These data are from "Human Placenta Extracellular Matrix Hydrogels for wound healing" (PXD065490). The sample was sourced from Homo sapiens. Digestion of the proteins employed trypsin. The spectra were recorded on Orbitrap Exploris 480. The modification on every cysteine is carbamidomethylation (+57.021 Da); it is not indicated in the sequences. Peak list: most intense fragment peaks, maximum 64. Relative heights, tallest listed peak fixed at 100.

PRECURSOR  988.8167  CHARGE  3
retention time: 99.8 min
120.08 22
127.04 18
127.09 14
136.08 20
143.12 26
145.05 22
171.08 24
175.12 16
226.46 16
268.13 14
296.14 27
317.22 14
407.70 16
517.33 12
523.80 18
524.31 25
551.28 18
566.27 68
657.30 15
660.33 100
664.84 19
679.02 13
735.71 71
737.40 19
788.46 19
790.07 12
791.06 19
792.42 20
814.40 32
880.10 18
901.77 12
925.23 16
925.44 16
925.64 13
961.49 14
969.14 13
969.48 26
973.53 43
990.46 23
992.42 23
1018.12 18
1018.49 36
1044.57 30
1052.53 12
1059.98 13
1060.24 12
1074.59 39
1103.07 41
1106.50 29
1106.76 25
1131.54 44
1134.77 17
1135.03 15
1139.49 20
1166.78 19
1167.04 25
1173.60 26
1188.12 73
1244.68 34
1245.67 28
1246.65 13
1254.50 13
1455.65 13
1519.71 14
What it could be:
1. TGLKAHEPTYFTVDCAEAGQGDVSIGIK (0.90)
Formula: C129H202N34O44S
Monoisotopic mass: 2963.4335 Da
Intensity explained: 15%
Bonds covered: 7 of 27
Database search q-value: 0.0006
Protein match: Filamin-A (FLNA, P21333)
Peak assignments: 317.22 (y3), 517.33 (y5), 973.53 (y10), 1044.57 (y11), 1173.60 (y12), 1519.71 (y15), 737.40 (b7), 925.44 (y18-NH3^2+), 664.84 (b12-H2O^2+), 120.08 (imm(F)), 136.08 (imm(Y))